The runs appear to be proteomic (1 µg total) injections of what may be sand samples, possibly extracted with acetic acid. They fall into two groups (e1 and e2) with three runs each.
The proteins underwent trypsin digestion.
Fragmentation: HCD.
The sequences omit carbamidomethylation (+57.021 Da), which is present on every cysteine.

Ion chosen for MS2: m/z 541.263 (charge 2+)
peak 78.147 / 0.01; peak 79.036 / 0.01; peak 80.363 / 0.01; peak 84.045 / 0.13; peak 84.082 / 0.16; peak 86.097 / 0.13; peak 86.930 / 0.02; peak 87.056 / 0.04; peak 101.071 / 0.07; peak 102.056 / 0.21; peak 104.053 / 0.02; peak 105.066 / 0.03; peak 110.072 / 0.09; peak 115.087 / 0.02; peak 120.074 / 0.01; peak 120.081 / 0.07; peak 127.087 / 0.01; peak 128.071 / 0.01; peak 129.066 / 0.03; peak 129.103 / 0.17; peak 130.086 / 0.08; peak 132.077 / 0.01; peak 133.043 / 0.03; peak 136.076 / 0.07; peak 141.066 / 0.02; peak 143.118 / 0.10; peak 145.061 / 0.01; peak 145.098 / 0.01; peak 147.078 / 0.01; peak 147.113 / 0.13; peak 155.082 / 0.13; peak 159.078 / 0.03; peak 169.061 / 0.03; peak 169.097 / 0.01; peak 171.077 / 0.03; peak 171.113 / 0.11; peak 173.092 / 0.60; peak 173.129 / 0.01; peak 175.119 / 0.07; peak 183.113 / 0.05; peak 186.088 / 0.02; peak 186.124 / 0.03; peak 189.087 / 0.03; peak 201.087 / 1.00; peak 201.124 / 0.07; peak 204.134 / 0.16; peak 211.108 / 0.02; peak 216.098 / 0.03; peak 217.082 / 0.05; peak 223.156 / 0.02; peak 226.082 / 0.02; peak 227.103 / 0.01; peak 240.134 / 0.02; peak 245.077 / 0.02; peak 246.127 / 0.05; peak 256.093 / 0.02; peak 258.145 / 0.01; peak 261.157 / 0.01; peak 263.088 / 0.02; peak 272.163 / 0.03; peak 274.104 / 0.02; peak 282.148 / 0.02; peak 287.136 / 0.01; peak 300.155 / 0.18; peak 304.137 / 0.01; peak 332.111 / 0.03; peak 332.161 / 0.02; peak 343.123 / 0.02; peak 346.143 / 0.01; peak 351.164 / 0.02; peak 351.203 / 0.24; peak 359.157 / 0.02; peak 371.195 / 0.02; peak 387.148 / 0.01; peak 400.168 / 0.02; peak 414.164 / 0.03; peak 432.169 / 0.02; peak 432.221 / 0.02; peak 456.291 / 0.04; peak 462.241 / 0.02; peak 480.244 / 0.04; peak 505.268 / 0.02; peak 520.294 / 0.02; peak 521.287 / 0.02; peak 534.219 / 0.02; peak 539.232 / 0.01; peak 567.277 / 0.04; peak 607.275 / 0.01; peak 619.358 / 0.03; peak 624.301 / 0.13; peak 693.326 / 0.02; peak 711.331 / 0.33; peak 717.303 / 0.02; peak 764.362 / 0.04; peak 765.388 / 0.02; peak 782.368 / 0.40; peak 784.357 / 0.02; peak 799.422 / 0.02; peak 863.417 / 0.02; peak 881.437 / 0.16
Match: AEVASGSEFGK
Confidence in the match: 99%
Modified residues: none | Molecular formula: C46H72N12O18 | Cleavages seen: 9 of 10
Peak annotations: 84.05 (immonium E-H2O); 84.08 (immonium K-NH3); 102.06 (immonium E); 120.08 (immonium F); 129.10 (y1-H2O); 130.09 (y1-NH3); 141.07 (internal AS-H2O); 143.12 (internal VA-CO); 145.06 (internal SG); 147.11 (y1); 159.08 (internal AS); 171.11 (internal VA); 173.09 (a2); 186.12 (y2-H2O); 189.09 (internal SE-CO); 201.09 (b2); 204.13 (y2); 216.10 (internal ASG); 217.08 (internal SE); 240.13 (internal VAS-H2O); 256.09 (internal GSE-H2O); 258.15 (internal VAS); 272.16 (a3); 274.10 (internal GSE); 282.15 (b3-H2O); 300.16 (b3); 304.14 (y6-NH3++); 351.20 (y3); 371.20 (b4); 432.22 (y9-H2O++); 480.24 (y4); 567.28 (y5); 607.28 (y6-NH3); 624.30 (y6); 693.33 (y7-H2O); 711.33 (y7); 764.36 (y8-H2O); 782.37 (y8); 881.44 (y9)